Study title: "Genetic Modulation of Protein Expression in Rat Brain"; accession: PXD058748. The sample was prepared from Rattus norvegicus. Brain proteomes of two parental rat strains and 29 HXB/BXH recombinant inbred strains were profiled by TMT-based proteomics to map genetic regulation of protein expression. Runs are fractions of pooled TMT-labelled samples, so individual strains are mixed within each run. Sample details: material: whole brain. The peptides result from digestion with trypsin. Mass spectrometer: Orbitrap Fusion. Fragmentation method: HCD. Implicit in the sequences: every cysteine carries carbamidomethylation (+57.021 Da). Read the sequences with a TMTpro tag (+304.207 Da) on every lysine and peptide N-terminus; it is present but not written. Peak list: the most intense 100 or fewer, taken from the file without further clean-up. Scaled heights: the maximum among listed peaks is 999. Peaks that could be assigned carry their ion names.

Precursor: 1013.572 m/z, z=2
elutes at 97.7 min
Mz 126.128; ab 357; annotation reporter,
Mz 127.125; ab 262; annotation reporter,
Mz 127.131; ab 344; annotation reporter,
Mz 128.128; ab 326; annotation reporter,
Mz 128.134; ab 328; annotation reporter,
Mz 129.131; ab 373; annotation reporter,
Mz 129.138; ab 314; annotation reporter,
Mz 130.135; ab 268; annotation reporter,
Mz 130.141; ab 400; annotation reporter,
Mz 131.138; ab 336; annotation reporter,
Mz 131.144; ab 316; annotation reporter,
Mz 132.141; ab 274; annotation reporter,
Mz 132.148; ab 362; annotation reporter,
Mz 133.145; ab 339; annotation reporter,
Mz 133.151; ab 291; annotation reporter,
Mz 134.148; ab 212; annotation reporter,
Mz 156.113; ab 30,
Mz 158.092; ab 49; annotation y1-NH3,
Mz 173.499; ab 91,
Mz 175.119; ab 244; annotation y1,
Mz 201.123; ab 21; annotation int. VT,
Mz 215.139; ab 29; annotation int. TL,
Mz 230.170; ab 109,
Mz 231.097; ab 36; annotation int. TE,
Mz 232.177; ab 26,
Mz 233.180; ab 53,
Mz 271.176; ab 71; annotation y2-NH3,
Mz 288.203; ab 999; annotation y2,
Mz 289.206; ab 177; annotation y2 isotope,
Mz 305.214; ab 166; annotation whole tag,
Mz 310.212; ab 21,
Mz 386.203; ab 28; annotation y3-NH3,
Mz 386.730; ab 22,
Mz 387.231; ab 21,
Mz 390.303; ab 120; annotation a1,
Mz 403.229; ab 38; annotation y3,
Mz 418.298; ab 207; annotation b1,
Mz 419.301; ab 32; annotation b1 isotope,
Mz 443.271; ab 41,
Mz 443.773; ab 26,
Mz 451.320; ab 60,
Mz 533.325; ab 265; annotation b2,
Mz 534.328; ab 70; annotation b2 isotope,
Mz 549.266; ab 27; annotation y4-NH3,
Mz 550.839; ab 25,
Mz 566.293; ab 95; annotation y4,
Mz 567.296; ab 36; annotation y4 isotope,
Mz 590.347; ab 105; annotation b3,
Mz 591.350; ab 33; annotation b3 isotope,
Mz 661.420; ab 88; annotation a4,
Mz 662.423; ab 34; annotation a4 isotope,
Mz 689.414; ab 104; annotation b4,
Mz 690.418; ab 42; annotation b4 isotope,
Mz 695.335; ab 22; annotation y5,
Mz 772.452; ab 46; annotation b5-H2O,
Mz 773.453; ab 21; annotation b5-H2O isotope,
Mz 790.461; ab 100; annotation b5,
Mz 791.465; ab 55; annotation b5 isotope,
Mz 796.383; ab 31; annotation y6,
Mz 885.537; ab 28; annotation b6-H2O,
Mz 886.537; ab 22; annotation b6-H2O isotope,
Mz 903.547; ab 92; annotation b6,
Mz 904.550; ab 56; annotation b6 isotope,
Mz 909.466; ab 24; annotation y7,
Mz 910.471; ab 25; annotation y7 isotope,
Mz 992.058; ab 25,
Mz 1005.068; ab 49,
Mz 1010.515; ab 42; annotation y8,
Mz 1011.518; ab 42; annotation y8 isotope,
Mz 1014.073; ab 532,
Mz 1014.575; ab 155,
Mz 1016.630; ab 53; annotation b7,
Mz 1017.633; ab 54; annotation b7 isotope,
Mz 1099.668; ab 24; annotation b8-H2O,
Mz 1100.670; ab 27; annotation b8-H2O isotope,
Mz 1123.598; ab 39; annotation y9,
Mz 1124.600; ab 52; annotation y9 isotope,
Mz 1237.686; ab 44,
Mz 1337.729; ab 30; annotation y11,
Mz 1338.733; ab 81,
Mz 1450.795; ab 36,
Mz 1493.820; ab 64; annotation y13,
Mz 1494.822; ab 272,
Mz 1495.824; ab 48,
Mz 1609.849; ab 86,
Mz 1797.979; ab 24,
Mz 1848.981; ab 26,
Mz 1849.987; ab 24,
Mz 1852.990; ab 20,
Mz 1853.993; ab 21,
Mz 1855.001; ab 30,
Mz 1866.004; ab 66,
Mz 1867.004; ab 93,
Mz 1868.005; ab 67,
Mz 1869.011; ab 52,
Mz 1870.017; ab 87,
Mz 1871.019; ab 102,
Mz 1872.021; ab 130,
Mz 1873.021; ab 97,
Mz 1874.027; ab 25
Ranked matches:
- LDGVTLLTLTEYDLR | very high
Modified residues: only the fixed ones
Intensity explained: 77%
Backbone bonds with an ion: 14 of 14
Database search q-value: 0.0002
From protein: Sphingomyelin synthase-related protein 1 (Samd8, Q641X0)
Residues: 102-116